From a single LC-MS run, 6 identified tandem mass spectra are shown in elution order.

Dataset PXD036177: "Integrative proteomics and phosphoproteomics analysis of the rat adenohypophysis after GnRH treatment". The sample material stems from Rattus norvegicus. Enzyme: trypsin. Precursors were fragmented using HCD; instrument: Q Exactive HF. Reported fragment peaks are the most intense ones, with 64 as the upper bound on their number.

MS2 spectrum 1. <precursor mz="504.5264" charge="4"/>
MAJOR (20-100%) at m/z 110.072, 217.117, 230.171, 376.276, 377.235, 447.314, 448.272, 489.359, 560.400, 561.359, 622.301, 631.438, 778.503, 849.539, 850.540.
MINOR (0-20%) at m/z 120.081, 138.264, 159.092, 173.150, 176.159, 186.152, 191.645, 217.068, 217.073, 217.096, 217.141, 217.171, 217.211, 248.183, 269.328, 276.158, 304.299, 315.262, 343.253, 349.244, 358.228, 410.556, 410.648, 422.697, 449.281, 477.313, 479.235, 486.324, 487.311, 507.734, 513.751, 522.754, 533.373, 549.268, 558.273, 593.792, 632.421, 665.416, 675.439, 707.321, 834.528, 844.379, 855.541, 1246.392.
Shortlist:
* [TMT6plex]-C[Carbamidomethyl]TTDHISAAGPWLK[TMT6plex], 99%
Mods: a TMT 6/10/11-plex tag on the N-terminus, carbamidomethylation on C1 and a TMT 6/10/11-plex tag on K14 | Protein match: Aconitate hydratase, mitochondrial (Aco2, Q9ER34) | Protein's organism: Rattus norvegicus
Ions assigned: immonium H at 110.07, immonium W at 159.09, tag ion at 230.17, y1 at 376.28, b5 2+ at 422.70, b6 2+ at 479.24, y2 at 489.36, b7-H2O 2+ at 513.75, b7 2+ at 522.75, b8-H2O 2+ at 549.27, b8 2+ at 558.27, b9 2+ at 593.79, b10 2+ at 622.30, y3 at 675.44, b4 at 707.32, b5 at 844.38

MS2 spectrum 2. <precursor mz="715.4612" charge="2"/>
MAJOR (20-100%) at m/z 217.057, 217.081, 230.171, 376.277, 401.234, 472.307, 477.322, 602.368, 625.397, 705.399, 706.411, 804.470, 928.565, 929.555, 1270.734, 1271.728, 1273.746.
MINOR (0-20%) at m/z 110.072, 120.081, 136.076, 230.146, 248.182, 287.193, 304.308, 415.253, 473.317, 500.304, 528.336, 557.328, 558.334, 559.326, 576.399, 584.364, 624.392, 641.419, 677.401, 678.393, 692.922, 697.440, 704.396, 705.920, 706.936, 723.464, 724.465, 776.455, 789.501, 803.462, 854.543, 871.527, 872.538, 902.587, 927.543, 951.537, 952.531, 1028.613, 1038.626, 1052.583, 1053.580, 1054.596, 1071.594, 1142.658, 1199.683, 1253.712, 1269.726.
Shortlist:
* [TMT6plex]-GQIINVLSK[TMT6plex], 90%
Mods: a TMT 6/10/11-plex tag on the N-terminus and a TMT 6/10/11-plex tag on K9 | Protein match: Intersectin-1 (Itsn1, Q9WVE9) | Protein's organism: Rattus norvegicus
Ions assigned: tag ion at 230.17, b1 at 287.19, y1 at 376.28, b2 at 415.25, b3 at 528.34, y3 at 576.40, b4-NH3 at 624.39, b4 at 641.42, precursor-NH3 2+ at 706.94, y5 at 789.50, b6 at 854.54, y6 at 902.59
Probable co-eluting peptide: [TMT6plex]-GNVGFVFTK[TMT6plex], 2+, precursor 713.93. Ions: b2 at 401.23, y2 at 477.32, b3 at 500.30, b4 at 557.33, b5 at 704.40, y4 at 723.46, b6 at 803.46

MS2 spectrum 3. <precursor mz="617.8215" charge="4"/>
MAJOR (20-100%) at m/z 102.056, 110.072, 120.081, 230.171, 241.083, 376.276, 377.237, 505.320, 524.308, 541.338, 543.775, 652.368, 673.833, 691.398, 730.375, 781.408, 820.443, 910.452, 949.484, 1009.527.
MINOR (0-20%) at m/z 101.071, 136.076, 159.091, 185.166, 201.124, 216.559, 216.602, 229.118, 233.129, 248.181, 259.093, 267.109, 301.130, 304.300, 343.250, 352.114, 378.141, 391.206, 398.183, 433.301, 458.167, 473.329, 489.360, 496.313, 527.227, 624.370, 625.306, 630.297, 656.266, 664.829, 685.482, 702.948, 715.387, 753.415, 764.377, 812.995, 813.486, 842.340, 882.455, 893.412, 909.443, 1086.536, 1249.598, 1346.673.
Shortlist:
* [TMT6plex]-FFQEEVIPYHEEWEK[TMT6plex], 99%
Mods: a TMT 6/10/11-plex tag on the N-terminus and a TMT 6/10/11-plex tag on K15 | Protein match: Long-chain specific acyl-CoA dehydrogenase, mitochondrial (Acadl, P15650) | Protein's organism: Rattus norvegicus
Ions assigned: immonium Q at 101.07, immonium E at 102.06, immonium H at 110.07, immonium F at 120.08, immonium Y at 136.08, immonium W at 159.09, internal EV-CO at 201.12, internal EV at 229.12, tag ion at 230.17, internal EE-H2O at 241.08, internal EE at 259.09, internal HE at 267.11, internal YH at 301.13, y1 at 376.28, b1 at 377.24, internal PYH at 398.18, a2 at 496.31, y2 at 505.32, b2 at 524.31, internal PYHE at 527.23, y6 2+ at 543.78, a3 at 624.37, y7 2+ at 625.31, b3 at 652.37, internal PYHEE at 656.27, y8-H2O 2+ at 664.83, y8 2+ at 673.83, y3 at 691.40, y9 2+ at 730.38, a4 at 753.42, b4-NH3 at 764.38, b4 at 781.41, y4 at 820.44, a5 at 882.46, b5 at 910.45, y5 at 949.48, b6 at 1009.53, y6 at 1086.54, y7 at 1249.60, y8 at 1346.67

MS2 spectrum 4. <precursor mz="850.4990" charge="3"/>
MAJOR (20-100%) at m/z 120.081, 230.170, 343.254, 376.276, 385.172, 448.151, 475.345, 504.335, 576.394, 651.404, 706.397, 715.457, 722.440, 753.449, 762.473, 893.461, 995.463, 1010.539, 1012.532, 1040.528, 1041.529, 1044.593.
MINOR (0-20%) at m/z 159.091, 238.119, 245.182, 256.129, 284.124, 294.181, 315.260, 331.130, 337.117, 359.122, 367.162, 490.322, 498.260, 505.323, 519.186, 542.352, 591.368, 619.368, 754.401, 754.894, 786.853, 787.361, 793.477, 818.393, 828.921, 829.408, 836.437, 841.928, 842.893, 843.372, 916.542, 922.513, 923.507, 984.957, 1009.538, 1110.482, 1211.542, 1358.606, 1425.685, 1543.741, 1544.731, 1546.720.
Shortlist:
* [TMT6plex]-LFEPSLQPPVIQQQPLEK[TMT6plex], 85%
Mods: a TMT 6/10/11-plex tag on the N-terminus and a TMT 6/10/11-plex tag on K18
Ions assigned: immonium F at 120.08, tag ion at 230.17, internal PPV at 294.18, a1 at 315.26, b1 at 343.25, y1 at 376.28, b2 at 490.32, y2 at 505.32, a3 at 591.37, b3 at 619.37, y4 at 715.46, y11 2+ at 753.45, b6 at 916.54, b7 at 1044.59
Probable co-eluting peptide: [TMT6plex]-LSYQDGFPGTEISC[Carbamidomethyl]WTVK[TMT6plex], 3+, precursor 849.44. Ions: y2 at 475.35, y3 at 576.39, y4 at 762.47, b5 at 836.44, b6 at 893.46, y6 at 1009.54, b7 at 1040.53

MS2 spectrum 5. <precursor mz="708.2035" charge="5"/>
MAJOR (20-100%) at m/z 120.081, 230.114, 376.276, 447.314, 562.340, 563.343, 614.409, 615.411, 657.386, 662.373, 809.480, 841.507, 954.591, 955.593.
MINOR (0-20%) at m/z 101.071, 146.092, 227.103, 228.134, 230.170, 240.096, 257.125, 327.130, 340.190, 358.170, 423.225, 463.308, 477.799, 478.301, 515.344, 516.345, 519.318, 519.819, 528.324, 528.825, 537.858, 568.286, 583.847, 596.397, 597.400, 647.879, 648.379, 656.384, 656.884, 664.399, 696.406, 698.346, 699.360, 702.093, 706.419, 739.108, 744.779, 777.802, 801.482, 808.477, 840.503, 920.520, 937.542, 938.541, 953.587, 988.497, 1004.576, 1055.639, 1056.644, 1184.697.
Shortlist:
* [TMT6plex]-EGVFPDNFAVQISELDK[TMT6plex]DFPK[TMT6plex]PK[TMT6plex], 90%
Mods: a TMT 6/10/11-plex tag on the N-terminus, a TMT 6/10/11-plex tag on K17, a TMT 6/10/11-plex tag on K21 and a TMT 6/10/11-plex tag on K23 | Protein match: CD2-associated protein (Cd2ap, F1LRS8) | Protein's organism: Rattus norvegicus
Ions assigned: immonium Q at 101.07, immonium F at 120.08, tag ion at 230.17, y1 at 376.28, y5 2+ at 537.86, b4 at 662.37, y11 3+ at 664.40, y12 3+ at 702.09, y13 3+ at 744.78, y14 3+ at 777.80, y15 3+ at 801.48, b7 at 988.50
Probable co-eluting peptide: [TMT6plex]-ALTVPELTQQVFDAK[TMT6plex], 3+, precursor 706.75. Ions: y2 at 447.31, y3 at 562.34, b4 at 614.41, y5 at 808.48, b6 at 840.50, b7 at 953.59

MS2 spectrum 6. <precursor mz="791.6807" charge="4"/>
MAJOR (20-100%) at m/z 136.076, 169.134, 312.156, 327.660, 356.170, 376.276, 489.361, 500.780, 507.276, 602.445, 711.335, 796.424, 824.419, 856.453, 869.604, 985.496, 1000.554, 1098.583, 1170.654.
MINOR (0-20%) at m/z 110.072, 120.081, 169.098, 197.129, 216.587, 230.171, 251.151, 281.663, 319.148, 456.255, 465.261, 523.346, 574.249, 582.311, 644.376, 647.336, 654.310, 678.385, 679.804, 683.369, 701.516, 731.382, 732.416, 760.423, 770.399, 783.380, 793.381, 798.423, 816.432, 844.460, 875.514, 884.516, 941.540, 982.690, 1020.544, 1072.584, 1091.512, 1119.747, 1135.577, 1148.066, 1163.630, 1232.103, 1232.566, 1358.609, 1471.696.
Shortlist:
* [TMT6plex]-YNM[Oxidation]GLPVDFDQYNELHLPAVILK[TMT6plex], 99%
Mods: a TMT 6/10/11-plex tag on the N-terminus, oxidation on M3 and a TMT 6/10/11-plex tag on K23 | Protein match: Rho GTPase activating protein 1 (Arhgap1, A0A0G2JYR5) | Protein's organism: Rattus norvegicus
Ions assigned: immonium H at 110.07, immonium F at 120.08, immonium Y at 136.08, internal PA at 169.10, internal PV-CO at 169.13, internal PV at 197.13, tag ion at 230.17, internal LH at 251.15, internal PVD at 312.16, y1 at 376.28, y2 at 489.36, b2 at 507.28, internal PVDFD at 574.25, y3 at 602.45, b4-CH4SO at 647.34, b3 at 654.31, y4 at 701.52, b4 at 711.34, b5-CH4SO at 760.42, a5 at 796.42, b5 at 824.42, y6 at 869.60, y13-NH3 2+ at 875.51, y14 2+ at 941.54, y7 at 982.69, b7 at 1020.54, y16 2+ at 1072.58, b16 2+ at 1091.51, y8 at 1119.75, b8 at 1135.58, b17 2+ at 1148.07, y18 2+ at 1170.65, b19 2+ at 1232.10